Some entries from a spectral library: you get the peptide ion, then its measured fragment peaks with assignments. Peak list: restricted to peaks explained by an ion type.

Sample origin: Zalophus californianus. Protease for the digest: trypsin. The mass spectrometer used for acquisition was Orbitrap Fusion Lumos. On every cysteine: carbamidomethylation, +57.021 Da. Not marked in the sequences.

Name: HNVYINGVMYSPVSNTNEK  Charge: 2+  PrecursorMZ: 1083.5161
110.071 59 immonium H
129.103 6 y1-H2O
136.076 9 immonium Y
147.113 5 y1
169.134 6 internal-PV-CO
186.124 8 internal-NV-CO
197.129 5 internal-PV
214.119 10 internal-NV
216.099 6 internal-NT
224.115 6 a2
234.100 5 b2-H2O
235.083 16 b2-NH3
252.110 100 b2
258.146 9 y2-H2O
271.141 6 internal-NGV
276.157 8 y2
284.162 7 internal-SPV
323.183 7 a3
333.168 61 b3-H2O
351.179 62 b3
373.173 8 y3-NH3
377.183 12 internal-NVY
390.200 13 y3
398.206 5 internal-PVSN
486.248 16 a4
491.249 18 y4
514.243 40 b4
588.264 5 y5-NH3
599.331 11 a5
605.292 15 y5
627.327 19 b5
674.314 6 y6-H2O
675.299 8 y6-NH3
692.324 41 y6
724.343 5 b6-NH3
741.371 9 b6
781.373 5 b14++
798.393 13 b7
869.465 9 a8
870.440 9 y8-H2O
871.421 16 y8-NH3
880.430 8 b8-NH3
888.446 56 y8
897.460 20 b8
957.471 5 y9-H2O
958.456 6 y9-NH3
975.476 28 y9
1028.501 13 b9
1138.540 14 y10
1191.562 8 b10
1260.581 7 b11-H2O
1269.580 18 y11
1278.597 6 b11
1425.676 10 y13
1539.705 10 y14
1652.788 5 y15
Estimated probability: 99%

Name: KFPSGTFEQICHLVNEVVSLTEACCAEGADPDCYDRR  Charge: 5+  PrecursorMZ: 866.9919
102.055 11 immonium E
110.072 12 immonium H
120.081 14 immonium F
133.043 13 immonium C(cam)
173.129 20 internal-SL-CO
175.120 28 y1
201.124 9 internal-SL
231.099 11 internal-TE
232.076 10 internal-AC
244.094 14 internal-NE
276.172 16 b2
313.211 9 y2-H2O
321.071 8 internal-CC
331.222 49 y2
343.163 15 internal-VNE
361.121 10 internal-EAC
385.176 16 y5++
392.108 13 internal-ACC
491.217 100 y7++
612.760 18 y10++
651.211 11 internal-PDCYD
677.282 9 y11++
712.801 15 y12++
716.841 18 b12++
751.341 9 y5-H2O
752.323 10 y5-NH3
769.345 23 y5
773.384 24 b13++
792.820 17 y13++
822.918 28 b14++
872.831 23 y14++
879.938 30 b15++
908.349 33 y15++
935.953 10 b16-NH3++
944.461 68 b16++
963.416 29 y7-H2O
964.398 43 y7-NH3
972.872 22 y16++
981.425 73 y7
993.995 33 b17++
1023.397 39 y17++
1043.529 10 b18++
1078.034 11 b19-H2O++
1123.458 26 y19++
1172.987 10 y20++
Estimated probability: 99%